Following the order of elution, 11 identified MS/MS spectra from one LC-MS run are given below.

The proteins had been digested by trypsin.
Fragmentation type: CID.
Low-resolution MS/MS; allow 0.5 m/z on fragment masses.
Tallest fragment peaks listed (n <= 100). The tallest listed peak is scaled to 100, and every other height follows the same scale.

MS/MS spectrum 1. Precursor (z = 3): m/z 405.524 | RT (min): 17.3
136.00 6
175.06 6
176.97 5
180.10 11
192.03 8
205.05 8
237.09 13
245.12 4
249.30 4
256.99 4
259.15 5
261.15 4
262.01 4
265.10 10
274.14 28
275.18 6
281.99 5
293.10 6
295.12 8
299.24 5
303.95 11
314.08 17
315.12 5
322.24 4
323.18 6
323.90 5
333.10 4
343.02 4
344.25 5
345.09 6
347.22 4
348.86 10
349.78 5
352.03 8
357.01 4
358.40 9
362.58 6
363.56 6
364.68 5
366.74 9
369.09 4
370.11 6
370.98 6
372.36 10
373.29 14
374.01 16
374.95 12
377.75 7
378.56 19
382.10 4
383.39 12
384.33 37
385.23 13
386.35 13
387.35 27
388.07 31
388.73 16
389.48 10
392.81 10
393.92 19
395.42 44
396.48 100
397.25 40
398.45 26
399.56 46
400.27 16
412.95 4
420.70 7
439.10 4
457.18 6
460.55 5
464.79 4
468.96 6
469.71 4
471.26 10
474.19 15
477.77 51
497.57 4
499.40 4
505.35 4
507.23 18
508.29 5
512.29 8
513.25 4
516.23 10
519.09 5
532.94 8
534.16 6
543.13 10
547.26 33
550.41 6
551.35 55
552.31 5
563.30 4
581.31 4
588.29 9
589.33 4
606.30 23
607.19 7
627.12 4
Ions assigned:
y1: 175.06
y2: 274.14
y4: 474.19
y5: 588.29
y8++: 477.77
y9++: 551.35
b2: 261.15
b4: 512.29
b5++: 314.08
b8++: 471.26
precursor-H2O+++: 399.56
b4 isotope: 513.25
y5 isotope: 589.33
ID: LM[Oxidation]NHDNAEVR
Confidence: 0.99
Next best: nothing close

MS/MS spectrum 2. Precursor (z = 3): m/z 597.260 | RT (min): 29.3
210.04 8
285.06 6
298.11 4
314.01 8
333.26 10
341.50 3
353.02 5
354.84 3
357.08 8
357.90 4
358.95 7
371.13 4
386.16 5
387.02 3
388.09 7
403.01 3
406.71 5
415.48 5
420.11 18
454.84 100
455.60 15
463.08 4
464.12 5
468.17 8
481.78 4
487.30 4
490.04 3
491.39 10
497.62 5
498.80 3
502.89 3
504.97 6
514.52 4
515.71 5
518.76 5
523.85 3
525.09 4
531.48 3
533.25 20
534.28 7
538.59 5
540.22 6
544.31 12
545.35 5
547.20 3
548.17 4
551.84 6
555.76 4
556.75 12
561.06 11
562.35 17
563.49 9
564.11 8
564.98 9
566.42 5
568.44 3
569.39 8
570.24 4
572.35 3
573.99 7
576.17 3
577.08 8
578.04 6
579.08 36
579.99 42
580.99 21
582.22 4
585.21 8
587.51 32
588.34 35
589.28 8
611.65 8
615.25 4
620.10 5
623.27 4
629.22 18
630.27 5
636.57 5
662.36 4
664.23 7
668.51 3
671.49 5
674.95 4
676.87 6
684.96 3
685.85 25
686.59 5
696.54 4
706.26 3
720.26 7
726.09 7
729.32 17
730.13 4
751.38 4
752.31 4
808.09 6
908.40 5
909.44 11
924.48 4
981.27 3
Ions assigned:
y3: 333.26
y4: 420.11
y5: 533.25
y6: 664.23
y7: 751.38
y9++: 491.39
b8: 924.48
b11++: 629.22
b12++: 685.85
b13++: 729.32
ID: VAHQDEEDDSMLSGTR
Confidence: 0.99
Next best: nothing close

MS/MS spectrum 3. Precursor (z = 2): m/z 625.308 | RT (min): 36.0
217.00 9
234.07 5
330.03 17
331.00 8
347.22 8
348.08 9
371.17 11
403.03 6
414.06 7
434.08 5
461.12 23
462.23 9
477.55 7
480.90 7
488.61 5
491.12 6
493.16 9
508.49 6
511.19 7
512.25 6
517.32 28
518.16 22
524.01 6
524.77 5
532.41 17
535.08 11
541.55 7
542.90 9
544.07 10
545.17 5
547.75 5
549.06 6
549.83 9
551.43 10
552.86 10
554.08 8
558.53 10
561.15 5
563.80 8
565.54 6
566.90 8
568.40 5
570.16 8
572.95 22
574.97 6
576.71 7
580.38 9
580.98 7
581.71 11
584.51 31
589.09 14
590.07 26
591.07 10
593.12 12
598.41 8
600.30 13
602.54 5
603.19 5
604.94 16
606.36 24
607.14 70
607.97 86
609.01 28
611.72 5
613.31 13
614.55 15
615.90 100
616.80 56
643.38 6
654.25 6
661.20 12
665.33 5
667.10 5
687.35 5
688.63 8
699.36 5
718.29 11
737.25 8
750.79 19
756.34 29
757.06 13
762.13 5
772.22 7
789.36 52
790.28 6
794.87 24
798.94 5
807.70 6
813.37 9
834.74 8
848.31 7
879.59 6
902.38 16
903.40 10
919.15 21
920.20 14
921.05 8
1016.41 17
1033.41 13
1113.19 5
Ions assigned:
y2: 234.07
y3: 347.22
y5: 532.41
y6: 661.20
y7: 789.36
y8: 902.38
y9: 1033.41
y9++: 517.32
y10++: 581.71
b2: 217.00
b3: 348.08
b5: 589.09
b6: 718.29
b9: 1016.41
y6-H2O: 643.38
b3-H2O: 330.03
b4 or y4: 461.12
precursor-H2O++: 615.90
y7 isotope: 790.28
ID: SEMLQEANISK
Confidence: 0.99
Next best: nothing close

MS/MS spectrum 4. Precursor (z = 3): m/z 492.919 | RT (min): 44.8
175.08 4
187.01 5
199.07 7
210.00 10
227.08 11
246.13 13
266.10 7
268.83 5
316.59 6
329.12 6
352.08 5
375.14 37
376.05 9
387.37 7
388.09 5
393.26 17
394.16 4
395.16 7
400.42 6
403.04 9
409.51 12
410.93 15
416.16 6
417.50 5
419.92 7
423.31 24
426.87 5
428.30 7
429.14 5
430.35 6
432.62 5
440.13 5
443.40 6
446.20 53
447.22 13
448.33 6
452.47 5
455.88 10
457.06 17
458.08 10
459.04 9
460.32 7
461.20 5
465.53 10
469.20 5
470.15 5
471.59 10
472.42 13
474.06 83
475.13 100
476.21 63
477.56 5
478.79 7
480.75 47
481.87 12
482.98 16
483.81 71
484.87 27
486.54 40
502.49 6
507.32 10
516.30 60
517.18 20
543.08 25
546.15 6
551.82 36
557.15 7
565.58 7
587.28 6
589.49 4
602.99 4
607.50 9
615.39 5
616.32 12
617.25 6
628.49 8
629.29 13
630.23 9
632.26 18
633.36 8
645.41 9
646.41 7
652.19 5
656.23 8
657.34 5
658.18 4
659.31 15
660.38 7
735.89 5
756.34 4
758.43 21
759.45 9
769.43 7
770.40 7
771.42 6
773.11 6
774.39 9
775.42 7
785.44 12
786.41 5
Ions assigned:
y1: 175.08
y2: 246.13
y3: 375.14
y4: 446.20
y5: 517.18
y6: 632.26
y6++: 316.59
y7++: 352.08
b5: 659.31
b6: 774.39
b7++: 423.31
b8++: 480.75
b9++: 516.30
b10++: 551.82
b11++: 616.32
b9-H2O++: 507.32
y3 isotope: 376.05
y4 isotope: 447.22
y6 isotope: 633.36
b5 isotope: 660.38
ID: RLEFIDADAAEAR
Confidence: 0.99
Next best: nothing close

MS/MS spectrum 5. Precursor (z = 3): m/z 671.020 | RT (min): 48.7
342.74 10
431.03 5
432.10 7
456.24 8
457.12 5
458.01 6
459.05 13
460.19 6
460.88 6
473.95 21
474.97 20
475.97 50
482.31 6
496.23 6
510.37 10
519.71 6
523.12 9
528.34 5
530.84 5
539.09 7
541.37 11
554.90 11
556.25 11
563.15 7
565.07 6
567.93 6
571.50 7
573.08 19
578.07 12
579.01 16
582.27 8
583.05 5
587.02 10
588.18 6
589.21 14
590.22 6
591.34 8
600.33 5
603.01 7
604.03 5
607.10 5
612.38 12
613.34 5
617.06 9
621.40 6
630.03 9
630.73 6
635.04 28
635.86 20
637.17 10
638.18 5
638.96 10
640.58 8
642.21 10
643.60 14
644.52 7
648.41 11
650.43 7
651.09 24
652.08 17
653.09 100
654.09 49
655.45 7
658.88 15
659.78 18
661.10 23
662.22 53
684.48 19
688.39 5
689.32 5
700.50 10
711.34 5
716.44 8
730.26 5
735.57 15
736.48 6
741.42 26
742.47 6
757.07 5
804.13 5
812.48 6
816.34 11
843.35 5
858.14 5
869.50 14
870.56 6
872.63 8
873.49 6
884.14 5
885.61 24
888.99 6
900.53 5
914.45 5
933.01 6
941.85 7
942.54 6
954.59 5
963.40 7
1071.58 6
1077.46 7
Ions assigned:
y8: 684.48
y8++: 342.74
y9: 741.42
y10: 812.48
y11: 869.50
y16++: 651.09
y17++: 700.50
b6: 541.37
b7: 612.38
b8: 711.34
b12: 1071.58
b14-H2O++: 591.34
b7 isotope: 613.34
y9 isotope: 742.47
y11 isotope: 870.56
ID: EVVAAAAVSDGTAGAGPGAAGLAK
Confidence: 0.90
Next best: nothing close

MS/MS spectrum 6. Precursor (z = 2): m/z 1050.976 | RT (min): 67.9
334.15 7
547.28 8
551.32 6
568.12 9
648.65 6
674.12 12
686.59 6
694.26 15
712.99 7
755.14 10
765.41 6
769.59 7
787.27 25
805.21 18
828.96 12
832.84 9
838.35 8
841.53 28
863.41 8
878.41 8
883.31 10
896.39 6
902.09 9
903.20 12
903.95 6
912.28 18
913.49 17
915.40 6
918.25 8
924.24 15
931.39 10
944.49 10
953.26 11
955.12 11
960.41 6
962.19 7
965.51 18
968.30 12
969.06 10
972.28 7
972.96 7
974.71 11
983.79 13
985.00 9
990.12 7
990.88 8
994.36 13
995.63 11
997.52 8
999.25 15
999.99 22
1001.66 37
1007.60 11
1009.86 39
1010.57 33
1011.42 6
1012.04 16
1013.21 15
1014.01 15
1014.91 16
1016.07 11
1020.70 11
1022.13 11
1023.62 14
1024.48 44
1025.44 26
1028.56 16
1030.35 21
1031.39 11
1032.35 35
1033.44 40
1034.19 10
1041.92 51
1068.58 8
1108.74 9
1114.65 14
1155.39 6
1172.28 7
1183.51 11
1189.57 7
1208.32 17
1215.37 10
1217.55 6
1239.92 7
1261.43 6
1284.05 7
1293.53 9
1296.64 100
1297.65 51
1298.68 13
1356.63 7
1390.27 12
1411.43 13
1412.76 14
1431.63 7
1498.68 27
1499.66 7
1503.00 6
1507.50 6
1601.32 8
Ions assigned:
y5: 547.28
y6: 694.26
y7: 841.53
y8: 912.28
y12: 1296.64
y13: 1411.43
y14: 1498.68
y16++: 828.96
b8: 805.21
b9: 902.09
b12: 1189.57
y9-NH3: 1024.48
b8-H2O: 787.27
b10-NH3: 972.28
b12-NH3: 1172.28
precursor-H2O++: 1041.92
y9-NH3 isotope: 1025.44
y12 isotope: 1297.65
y14 isotope: 1499.66
ID: QNDSSASDPSAEAFFASTLR
Confidence: 0.99
Next best: nothing close

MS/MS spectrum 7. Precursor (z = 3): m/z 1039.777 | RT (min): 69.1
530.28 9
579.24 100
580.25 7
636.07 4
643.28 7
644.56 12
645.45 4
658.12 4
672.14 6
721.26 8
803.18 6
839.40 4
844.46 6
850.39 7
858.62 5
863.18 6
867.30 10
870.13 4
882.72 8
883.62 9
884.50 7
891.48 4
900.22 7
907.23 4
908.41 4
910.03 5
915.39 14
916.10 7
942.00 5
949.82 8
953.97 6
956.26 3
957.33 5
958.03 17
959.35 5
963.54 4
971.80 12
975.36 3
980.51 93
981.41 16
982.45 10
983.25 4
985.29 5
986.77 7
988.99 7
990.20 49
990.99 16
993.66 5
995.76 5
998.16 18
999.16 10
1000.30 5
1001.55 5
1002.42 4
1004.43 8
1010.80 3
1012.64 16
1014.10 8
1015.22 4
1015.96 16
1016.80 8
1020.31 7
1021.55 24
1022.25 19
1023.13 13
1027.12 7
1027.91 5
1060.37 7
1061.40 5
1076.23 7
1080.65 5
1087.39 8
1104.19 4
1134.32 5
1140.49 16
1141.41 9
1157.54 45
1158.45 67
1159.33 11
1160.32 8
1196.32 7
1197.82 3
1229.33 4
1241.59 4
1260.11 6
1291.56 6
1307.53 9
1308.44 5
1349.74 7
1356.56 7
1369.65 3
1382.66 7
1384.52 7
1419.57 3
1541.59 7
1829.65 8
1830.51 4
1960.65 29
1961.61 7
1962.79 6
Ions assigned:
y7: 721.26
y8: 850.39
y10: 1060.37
y11: 1157.54
y11++: 579.24
y12++: 644.56
y16++: 867.30
y18++: 980.51
y19++: 1015.96
y20++: 1080.65
y23++: 1260.11
b10: 1087.39
b11: 1158.45
b13: 1384.52
b17: 1829.65
b17++: 915.39
b18: 1960.65
b11-H2O or y11-NH3: 1140.49
y10 isotope: 1061.40
b11 isotope: 1159.33
b17 isotope: 1830.51
b18 isotope: 1961.61
ID: LGLSIDEDDEAPENDTDMPPLEDDAGESK
Confidence: 0.90
Next best: nothing close

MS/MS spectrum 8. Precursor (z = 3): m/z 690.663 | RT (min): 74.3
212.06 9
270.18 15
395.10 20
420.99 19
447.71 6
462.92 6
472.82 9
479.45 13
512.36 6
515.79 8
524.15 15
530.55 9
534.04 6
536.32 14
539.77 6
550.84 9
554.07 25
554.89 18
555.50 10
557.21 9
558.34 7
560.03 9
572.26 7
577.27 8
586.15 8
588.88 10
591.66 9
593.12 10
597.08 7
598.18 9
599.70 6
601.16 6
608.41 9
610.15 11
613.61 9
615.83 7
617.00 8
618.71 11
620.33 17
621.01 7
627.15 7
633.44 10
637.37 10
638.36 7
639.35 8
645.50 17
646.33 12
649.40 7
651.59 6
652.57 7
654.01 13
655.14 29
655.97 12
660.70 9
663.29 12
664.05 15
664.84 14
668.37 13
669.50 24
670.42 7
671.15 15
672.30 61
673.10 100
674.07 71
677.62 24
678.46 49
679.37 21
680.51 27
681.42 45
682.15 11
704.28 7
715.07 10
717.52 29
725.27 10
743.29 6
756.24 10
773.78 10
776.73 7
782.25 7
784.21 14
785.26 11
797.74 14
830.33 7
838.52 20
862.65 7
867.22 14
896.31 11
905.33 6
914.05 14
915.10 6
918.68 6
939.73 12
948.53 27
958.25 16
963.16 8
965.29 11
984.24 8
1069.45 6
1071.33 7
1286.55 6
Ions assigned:
y3: 395.10
y4: 524.15
y5: 637.37
y6: 784.21
y9++: 557.21
y10++: 621.01
b6: 672.30
b7: 743.29
b8: 830.33
b9: 958.25
b10: 1071.33
b10++: 536.32
b12: 1286.55
b13++: 717.52
b14++: 773.78
b15++: 838.52
b16++: 867.22
b17++: 948.53
b7-H2O: 725.27
ID: LEEGDQASQLSQFLEGYR
Confidence: 0.99
Next best: nothing close

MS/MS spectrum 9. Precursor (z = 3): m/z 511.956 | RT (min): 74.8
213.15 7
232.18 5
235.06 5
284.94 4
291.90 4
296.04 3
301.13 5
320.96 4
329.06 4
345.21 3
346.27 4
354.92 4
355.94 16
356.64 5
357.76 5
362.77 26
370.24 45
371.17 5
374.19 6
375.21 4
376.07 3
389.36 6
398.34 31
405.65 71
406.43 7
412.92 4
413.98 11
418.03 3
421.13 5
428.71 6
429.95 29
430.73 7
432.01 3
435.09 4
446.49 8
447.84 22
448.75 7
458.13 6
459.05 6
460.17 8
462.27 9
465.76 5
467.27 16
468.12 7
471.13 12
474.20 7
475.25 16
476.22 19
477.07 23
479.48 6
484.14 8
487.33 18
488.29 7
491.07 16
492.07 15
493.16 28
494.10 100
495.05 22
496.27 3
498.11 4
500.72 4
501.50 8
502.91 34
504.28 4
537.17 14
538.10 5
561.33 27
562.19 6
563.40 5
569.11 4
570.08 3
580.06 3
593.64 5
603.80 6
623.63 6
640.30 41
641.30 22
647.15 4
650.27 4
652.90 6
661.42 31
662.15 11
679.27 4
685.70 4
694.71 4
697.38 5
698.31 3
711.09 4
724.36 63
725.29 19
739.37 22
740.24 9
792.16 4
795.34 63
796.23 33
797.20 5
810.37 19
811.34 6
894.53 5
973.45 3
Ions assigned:
y4: 462.27
y5: 561.33
y6: 724.36
y6++: 362.77
y7: 795.34
y7++: 398.34
y8: 894.53
y8++: 447.84
y12++: 661.42
b2: 213.15
b6: 640.30
b7: 739.37
b7++: 370.24
b8: 810.37
b8++: 405.65
b9: 973.45
b9++: 487.33
b10++: 537.17
y5 isotope: 562.19
b6 isotope: 641.30
y6 isotope: 725.29
b7 isotope: 740.24
y7 isotope: 796.23
b8 isotope: 811.34
ID: IVIDQAVAYVDSLK
Confidence: 0.99
Next best: nothing close

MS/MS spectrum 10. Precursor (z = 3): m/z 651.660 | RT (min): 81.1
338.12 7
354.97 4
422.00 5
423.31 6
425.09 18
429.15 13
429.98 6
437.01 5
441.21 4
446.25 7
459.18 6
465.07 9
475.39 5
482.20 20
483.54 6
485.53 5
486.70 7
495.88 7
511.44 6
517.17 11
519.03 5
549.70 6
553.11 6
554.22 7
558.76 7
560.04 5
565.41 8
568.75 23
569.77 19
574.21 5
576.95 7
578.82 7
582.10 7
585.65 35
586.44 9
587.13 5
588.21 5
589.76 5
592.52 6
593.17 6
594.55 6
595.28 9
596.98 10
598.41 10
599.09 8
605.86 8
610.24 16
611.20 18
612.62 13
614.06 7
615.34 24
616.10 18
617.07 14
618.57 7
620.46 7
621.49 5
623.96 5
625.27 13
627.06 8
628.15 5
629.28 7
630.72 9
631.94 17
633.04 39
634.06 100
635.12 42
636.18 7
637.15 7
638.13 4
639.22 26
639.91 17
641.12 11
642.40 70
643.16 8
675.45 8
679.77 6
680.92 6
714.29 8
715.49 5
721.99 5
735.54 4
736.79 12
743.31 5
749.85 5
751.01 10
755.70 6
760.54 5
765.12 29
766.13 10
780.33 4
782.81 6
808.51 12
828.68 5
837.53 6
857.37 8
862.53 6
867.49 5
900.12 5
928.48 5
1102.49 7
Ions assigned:
y2: 338.12
y4: 482.20
y5: 595.28
y8: 928.48
y11++: 615.34
b14++: 736.79
b16++: 808.51
b11-H2O++: 585.65
y3 or b4: 425.09
y4-NH3 or y8++: 465.07
ID: HTDALDAITSYLGIGSYR
Confidence: 0.85
Next best: something else (confidence 0.15)

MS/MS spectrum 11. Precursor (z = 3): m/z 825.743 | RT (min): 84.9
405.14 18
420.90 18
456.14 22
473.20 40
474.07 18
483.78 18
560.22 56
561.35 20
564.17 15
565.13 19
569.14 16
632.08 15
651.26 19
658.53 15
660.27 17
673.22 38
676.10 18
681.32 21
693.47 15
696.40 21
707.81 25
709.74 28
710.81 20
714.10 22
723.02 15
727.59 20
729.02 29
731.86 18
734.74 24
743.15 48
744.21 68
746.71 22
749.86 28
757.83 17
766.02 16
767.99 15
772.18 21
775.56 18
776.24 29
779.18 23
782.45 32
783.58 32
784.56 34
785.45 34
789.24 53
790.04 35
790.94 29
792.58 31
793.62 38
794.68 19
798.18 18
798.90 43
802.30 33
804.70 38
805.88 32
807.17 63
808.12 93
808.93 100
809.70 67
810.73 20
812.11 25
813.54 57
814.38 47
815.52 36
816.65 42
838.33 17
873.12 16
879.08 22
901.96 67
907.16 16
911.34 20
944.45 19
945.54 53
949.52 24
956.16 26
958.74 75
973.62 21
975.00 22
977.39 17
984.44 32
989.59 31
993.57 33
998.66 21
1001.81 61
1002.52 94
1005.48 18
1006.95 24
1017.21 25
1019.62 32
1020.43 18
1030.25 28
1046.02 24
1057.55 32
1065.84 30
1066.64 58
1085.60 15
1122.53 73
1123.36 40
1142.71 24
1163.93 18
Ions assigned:
y5: 473.20
y6: 560.22
y7: 673.22
y8: 802.30
y10: 944.45
y16++: 744.21
y21++: 1057.55
b17++: 901.96
b18++: 958.74
b19++: 1001.81
b21++: 1065.84
b22++: 1122.53
y6 isotope: 561.35
ID: VFDLFDHDGDGVITAAELSGALGR
Confidence: 0.99
Next best: nothing close